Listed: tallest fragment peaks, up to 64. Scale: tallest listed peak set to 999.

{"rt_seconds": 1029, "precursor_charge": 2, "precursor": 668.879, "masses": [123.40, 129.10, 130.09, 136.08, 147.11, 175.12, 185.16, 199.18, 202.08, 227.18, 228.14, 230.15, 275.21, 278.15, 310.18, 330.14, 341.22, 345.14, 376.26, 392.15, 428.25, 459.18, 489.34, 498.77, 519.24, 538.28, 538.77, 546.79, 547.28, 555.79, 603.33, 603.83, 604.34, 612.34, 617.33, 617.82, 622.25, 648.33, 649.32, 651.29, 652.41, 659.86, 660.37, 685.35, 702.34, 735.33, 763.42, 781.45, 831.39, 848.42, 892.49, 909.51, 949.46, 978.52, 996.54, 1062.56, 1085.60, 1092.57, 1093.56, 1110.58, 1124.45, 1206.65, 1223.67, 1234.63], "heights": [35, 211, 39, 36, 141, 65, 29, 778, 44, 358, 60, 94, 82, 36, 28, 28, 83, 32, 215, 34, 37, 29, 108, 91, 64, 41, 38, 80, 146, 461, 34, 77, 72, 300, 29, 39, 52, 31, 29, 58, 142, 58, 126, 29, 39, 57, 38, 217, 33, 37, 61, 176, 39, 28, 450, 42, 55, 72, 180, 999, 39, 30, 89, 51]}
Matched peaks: y1-H2O 129.10, y1-NH3 130.09, imm. Y 136.08, y1 147.11, a2 199.18, internal-NS 202.08, b2 227.18, internal-LN 228.14, internal-TK 230.15, y2 275.21, internal-NSQ 330.14, b3 341.22, internal-SQE 345.14, y3 376.26, b4 428.25, internal-NSQE 459.18, y4 489.34, y8++ 498.77, y9-H2O++ 546.79, y9-NH3++ 547.28, y9++ 555.79, y10-H2O++ 603.33, y10-NH3++ 603.83, y10++ 612.34, y5 652.41, p-NH3++ 660.37, b6 685.35, y6 781.45, b7-NH3 831.39, b7 848.42, y7-NH3 892.49, y7 909.51, y8-H2O 978.52, y8 996.54, y9-H2O 1092.57, y9-NH3 1093.56, y9 1110.58, y10-NH3 1206.65, y10 1223.67
Interpretation: LLNSQEYITKK
Match confidence: 99%
PTMs: none; Monoisotopic mass: 1335.7398 Da; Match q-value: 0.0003; Species: Cellulophaga lytica; Stretches of unproven order: none

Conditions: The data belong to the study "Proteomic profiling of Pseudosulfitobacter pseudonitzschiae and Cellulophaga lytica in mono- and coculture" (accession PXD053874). Organisms in this study: Cellulophaga lytica and Pseudosulfitobacter pseudonitzschiae. Sample details: material: cells from agar colonies; medium: RMAR agar (1.2% agar). Peptides were generated by digestion with trypsin. Measured on Orbitrap Exploris 480 (HCD).